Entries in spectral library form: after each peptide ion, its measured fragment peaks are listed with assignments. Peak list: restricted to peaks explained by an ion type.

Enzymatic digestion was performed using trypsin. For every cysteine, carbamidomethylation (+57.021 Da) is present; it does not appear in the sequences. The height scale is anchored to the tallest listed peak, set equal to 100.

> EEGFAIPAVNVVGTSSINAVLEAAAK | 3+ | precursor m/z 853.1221
> 120.081 73 = immonium F,
> 129.102 19 = y1-H2O,
> 147.113 21 = y1,
> 169.097 28 = internal PA,
> 214.118 29 = internal VN,
> 218.150 22 = y2,
> 231.097 23 = a2,
> 259.092 21 = b2,
> 268.166 35 = internal PAV,
> 276.134 22 = internal GFA,
> 289.187 22 = y3,
> 313.186 23 = internal VNV,
> 316.113 24 = b3,
> 360.224 33 = y4,
> 382.208 100 = internal PAVN,
> 445.171 64 = b4-H2O,
> 481.276 93 = internal PAVNV,
> 489.266 28 = y5,
> 516.208 73 = b5-H2O,
> 534.219 45 = b5,
> 580.346 33 = internal PAVNVV,
> 602.350 50 = y6,
> 619.308 36 = a6,
> 629.293 36 = b6-H2O,
> 647.303 77 = b6,
> 701.419 30 = y7,
> 772.455 37 = y8,
> 886.498 90 = y9,
> 999.582 40 = y10,
> 1028.505 27 = b10,
> 1086.616 39 = y11,
> 1173.646 42 = y12,
> 1274.690 21 = y13,
> 1313.709 27 = y14-H2O,
> 1331.717 100 = y14,
> 1430.785 51 = y15
Confidence: very strong, 99%

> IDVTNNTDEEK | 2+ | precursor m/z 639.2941
> 129.102 16 = y1-H2O,
> 147.112 10 = y1,
> 201.123 49 = a2,
> 217.081 12 = internal TD,
> 229.117 94 = b2,
> 276.154 12 = y2,
> 298.138 19 = internal DVT-H2O,
> 316.149 16 = internal DVT,
> 328.185 14 = b3,
> 387.185 11 = y3-H2O,
> 520.223 20 = y4,
> 621.270 20 = y5,
> 735.312 25 = y6,
> 832.327 10 = y7-NH3,
> 849.354 53 = y7,
> 933.383 14 = y8-NH3,
> 950.402 100 = y8,
> 1049.469 49 = y9,
> 1164.496 57 = y10
Confidence: very strong, 99%

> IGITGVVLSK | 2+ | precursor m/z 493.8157
> 129.102 13 = y1-H2O,
> 130.086 4 = y1-NH3,
> 143.118 13 = a2,
> 147.113 15 = y1,
> 171.113 29 = b2,
> 187.144 6 = internal IT-CO,
> 215.139 5 = internal IT,
> 234.145 31 = y2,
> 258.145 18 = internal TGV,
> 272.159 4 = internal GIT,
> 347.229 26 = y3,
> 357.213 13 = internal TGVV,
> 371.227 5 = internal ITGV,
> 446.297 26 = y4,
> 545.365 5 = y5,
> 602.385 39 = y6,
> 703.433 100 = y7,
> 816.517 7 = y8,
> 855.522 4 = y9-H2O,
> 873.539 75 = y9
Confidence: very strong, 99%

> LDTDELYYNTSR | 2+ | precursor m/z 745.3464
> 136.076 22 = immonium Y,
> 175.119 20 = y1,
> 189.087 6 = internal TS,
> 201.123 21 = a2,
> 215.139 17 = internal EL-CO,
> 217.082 29 = internal DT,
> 229.118 37 = b2,
> 243.133 17 = internal EL,
> 346.123 15 = internal TDE,
> 358.159 13 = internal DEL,
> 363.198 16 = y3,
> 445.190 7 = b4,
> 459.208 7 = internal TDEL,
> 477.241 22 = y4,
> 556.223 8 = b5-H2O,
> 640.306 54 = y5,
> 803.366 100 = y6,
> 916.450 60 = y7,
> 1045.490 31 = y8,
> 1160.532 24 = y9,
> 1261.562 32 = y10,
> 1376.599 7 = y11
Confidence: very strong, 99%